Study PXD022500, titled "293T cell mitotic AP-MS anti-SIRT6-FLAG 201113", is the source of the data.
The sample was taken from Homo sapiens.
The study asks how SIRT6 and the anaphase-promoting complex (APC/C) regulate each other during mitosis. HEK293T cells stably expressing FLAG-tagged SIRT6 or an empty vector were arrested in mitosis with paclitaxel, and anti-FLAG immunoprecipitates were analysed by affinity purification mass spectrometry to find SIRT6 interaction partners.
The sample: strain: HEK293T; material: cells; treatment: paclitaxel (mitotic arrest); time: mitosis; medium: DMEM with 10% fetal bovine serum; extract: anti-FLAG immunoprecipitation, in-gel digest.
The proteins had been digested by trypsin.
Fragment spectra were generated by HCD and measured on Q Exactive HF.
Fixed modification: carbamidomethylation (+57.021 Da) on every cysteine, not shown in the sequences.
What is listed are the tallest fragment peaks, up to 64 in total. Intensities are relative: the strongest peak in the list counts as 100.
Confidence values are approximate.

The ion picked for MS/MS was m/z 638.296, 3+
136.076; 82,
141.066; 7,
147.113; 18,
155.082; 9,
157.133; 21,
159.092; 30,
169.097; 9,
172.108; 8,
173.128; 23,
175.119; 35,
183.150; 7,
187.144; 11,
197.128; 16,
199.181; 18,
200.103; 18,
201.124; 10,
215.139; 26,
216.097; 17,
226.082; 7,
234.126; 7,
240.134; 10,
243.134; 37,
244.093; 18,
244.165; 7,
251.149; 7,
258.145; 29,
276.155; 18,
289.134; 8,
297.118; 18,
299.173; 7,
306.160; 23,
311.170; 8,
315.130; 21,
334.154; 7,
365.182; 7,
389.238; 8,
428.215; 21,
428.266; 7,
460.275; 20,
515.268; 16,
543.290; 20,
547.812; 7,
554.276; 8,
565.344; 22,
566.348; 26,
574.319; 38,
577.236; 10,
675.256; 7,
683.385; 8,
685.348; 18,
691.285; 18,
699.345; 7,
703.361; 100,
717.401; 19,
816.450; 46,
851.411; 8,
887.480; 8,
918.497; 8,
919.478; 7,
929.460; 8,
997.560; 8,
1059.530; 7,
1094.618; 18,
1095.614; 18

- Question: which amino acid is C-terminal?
  Lysine, symbol K.

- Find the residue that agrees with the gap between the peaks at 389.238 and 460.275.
  They sit 71.037 apart, and that matches alanine (A) (residue mass 71.037).

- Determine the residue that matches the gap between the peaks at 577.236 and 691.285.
  For a gap of 114.049, the match is asparagine (N), with residue mass 114.043.

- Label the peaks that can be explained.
  136.076 -> imm. Y, 147.113 -> y1, 159.092 -> imm. W, 215.139 -> internal IE-28, 216.097 -> internal QD-28, 243.134 -> internal IE, 244.093 -> internal QD, 258.145 -> y2-18, 276.155 -> y2, 297.118 -> internal ENA-18, 299.173 -> internal NAL, 306.160 -> a2, 315.130 -> internal ENA, 334.154 -> b2, 389.238 -> y3, 428.215 -> internal AIEN, 460.275 -> y4, 574.319 -> y5, 577.236 -> b4, 685.348 -> y6-18, 691.285 -> b5, 703.361 -> y6, 816.450 -> y7, 887.480 -> y8, 1059.530 -> y10

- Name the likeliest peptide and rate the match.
  WFQDNYGDAIENALEK (99%)

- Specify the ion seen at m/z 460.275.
  m/z 460.275 is due to y4, that is, the last 4 residues (ALEK), charge 1+.

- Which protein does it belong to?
  Serine/threonine-protein kinase SMG1 (SMG1, Q96Q15), residues 2039 to 2054.

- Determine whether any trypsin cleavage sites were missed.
  There are none.